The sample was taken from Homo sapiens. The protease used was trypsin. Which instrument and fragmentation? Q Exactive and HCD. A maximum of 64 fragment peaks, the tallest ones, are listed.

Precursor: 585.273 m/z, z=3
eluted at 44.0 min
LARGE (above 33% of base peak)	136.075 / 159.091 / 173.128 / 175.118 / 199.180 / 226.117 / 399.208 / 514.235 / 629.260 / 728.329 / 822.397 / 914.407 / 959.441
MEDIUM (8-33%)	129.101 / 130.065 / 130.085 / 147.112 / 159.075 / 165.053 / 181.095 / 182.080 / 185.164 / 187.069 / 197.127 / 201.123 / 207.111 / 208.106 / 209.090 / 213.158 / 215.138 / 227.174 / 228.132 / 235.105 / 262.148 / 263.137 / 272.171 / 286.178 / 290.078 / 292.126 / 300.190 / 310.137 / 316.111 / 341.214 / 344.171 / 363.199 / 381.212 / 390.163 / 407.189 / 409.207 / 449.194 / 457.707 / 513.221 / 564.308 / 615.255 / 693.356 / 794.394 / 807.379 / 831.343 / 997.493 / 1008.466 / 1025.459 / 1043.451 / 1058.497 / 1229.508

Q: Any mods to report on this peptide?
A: No, none to report.

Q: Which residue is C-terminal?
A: R (arginine).

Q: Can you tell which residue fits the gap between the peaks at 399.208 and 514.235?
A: The interval measures 115.027 and matches aspartate (D), residue mass 115.027.

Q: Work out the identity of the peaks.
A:
175.118  y1
262.148  y2
399.208  y3
514.235  y4
629.260  y5
728.329  y6
914.407  y7
457.707  y7++
1043.451  y8
1229.508  y10
615.255  y10++
226.117  b2
449.194  y7-NH3++
513.221  y8-H2O++
208.106  b2-H2O
209.090  b2-NH3
310.137  b3-NH3
409.207  b4-NH3
564.308  b6-H2O
693.356  b7-H2O
822.397  b8-H2O
1008.466  b9-H2O
159.075  internal GE-CO
173.128  internal TV-CO
187.069  internal GE
201.123  internal TV
300.190  internal TVV
316.111  internal GEE
159.091  imm. W

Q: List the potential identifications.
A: QPTVVGEEWVDDHSR
Reliability: 99%